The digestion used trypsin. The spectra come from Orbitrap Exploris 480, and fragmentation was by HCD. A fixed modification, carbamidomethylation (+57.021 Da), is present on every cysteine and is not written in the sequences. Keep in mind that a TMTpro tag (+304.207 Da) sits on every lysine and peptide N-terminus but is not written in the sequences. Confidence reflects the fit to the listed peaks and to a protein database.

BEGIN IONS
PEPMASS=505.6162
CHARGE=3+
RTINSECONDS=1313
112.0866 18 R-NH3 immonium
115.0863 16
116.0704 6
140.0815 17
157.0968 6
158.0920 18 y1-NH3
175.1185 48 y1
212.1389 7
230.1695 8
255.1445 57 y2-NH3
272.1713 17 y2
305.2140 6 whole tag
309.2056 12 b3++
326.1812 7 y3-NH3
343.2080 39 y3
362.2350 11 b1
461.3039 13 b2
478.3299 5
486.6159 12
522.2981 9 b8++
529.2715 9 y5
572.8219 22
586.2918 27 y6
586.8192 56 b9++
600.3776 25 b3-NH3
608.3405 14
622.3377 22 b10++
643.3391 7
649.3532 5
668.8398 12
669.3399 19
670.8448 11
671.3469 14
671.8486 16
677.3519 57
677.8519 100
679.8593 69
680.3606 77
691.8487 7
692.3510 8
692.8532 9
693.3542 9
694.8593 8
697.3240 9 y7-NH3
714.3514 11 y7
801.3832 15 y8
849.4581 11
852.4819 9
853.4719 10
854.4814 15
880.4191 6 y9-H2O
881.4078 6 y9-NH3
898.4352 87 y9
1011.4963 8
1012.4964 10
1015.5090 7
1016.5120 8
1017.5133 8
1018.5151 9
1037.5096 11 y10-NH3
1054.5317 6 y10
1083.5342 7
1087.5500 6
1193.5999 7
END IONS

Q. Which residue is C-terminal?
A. It is arginine (R).

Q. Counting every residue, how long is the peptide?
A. Length: 12 residues.

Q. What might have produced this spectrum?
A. GVRPSQGGEAPR (99%)

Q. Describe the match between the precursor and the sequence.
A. Calculated m/z 505.6168 implies an error of -1.2 ppm.

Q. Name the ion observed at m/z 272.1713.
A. That peak, m/z 272.1713, is y2: the last 2 residues (PR), charge 1+.

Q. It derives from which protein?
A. Fibronectin (FN1, P02751), residues 1118 to 1129.